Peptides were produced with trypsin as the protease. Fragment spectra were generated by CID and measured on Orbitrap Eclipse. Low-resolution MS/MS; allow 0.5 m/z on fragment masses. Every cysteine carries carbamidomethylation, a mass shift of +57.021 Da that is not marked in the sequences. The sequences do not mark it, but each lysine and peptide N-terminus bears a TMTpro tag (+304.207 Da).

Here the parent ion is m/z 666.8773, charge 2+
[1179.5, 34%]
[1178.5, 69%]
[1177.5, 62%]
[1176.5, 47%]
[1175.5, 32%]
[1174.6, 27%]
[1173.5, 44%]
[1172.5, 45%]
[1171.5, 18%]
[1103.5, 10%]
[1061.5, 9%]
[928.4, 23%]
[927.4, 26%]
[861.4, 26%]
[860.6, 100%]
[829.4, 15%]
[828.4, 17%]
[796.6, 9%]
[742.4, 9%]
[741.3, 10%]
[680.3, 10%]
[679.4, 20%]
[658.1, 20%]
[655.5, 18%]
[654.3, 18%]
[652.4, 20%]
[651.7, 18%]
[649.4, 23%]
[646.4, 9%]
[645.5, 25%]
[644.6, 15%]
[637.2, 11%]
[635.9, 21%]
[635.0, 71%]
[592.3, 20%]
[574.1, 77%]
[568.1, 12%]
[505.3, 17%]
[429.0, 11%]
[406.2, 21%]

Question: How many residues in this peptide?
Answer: Residue count: 10.

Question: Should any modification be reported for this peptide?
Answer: No modification to report.

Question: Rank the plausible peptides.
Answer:
* TVSSPPTSPR: confident, 99%

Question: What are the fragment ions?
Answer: y6 (654.3), y7 (741.3), y8 (828.4), y9 (927.4), b1 (406.2), b2 (505.3), b3 (592.3), b4 (679.4), b8 (1061.5), y6-NH3 (637.2), parent-H2O^2 (658.1), b4+i (680.3)

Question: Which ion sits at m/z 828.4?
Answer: The peak at m/z 828.4 belongs to y8, i.e. the last 8 residues (SSPPTSPR), charge 1+.

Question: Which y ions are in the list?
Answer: y6, y7, y8 and y9.